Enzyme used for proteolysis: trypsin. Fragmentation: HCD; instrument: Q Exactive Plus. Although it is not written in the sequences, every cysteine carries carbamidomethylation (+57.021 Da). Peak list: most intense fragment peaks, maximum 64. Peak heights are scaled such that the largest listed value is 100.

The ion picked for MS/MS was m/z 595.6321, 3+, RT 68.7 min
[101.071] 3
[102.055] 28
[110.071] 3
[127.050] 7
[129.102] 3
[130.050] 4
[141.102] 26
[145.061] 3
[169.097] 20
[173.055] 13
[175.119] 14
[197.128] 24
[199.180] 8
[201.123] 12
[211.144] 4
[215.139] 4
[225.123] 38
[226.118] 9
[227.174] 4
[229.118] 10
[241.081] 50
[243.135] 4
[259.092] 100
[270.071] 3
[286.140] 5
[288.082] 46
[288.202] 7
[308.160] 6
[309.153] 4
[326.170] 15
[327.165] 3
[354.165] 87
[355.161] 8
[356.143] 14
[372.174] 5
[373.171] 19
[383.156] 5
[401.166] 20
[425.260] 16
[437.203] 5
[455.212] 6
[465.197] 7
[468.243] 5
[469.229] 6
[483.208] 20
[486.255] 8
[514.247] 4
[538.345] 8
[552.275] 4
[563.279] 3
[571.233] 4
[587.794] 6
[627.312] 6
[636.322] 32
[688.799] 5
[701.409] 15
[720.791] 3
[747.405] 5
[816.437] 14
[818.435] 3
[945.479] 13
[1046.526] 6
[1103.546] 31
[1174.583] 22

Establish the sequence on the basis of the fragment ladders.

The precursor, m/z 595.6321 with charge state 3+, has neutral mass 1783.874 Da.

For the y series, read from the C-terminus and start from water plus a proton (19.018):
y1 175.119: +156.101 = R
y2 288.202: +113.083 = L/I
y3 425.260: +137.058 = H
y4 538.345: +113.085 = L/I
y5 701.409: +163.064 = Y
y6 816.437: +115.028 = D
y7 945.479: +129.042 = E
y8 1046.526: +101.047 = T
y9 1103.546: +57.020 = G
y10 1174.583: +71.037 = A
Remainder from the last y ion to MH+: 610.30 = an unassigned stretch

b ions read from the N-terminal end; the starting point is a proton (1.007):
b2 173.055: +172.048 = possibly D + G (order not shown)
b3 288.082: +115.027 = D
b4 401.166: +113.084 = L/I
b5 514.247: +113.081 = L/I

Joining the ladders at b 514.247 and y 1174.583: 97.06 = P

Together the steps give [172.048]DLLPAGTEDYLHLR, with each open stretch written as its mass. Each L may be isoleucine.

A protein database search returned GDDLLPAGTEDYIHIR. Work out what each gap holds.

The gap of 172.048 is GD, calculated 172.048.
Calculated mass 1783.874 Da; observed 1783.874 Da.

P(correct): 99%
Fragment annotation: 288.082 b3, 636.322 y11^2, 1103.546 y9, 102.055 Imm-E, 1174.583 y10, 401.166 b4, 373.171 a4, 425.260 y3, 701.409 y5, 816.437 y6, 175.119 y1, 173.055 b2, 945.479 y7, 226.118 internal PAG, 486.255 a5, 538.345 y4, 288.202 y2, 587.794 y10^2, 627.312 y11-18^2, 1046.526 y8, 383.156 b4-18, 552.275 y9^2, 514.247 b5, 571.233 internal PAGTED, 145.061 a2, 110.071 Imm-H, 327.165 internal PAGT, 270.071 b3-18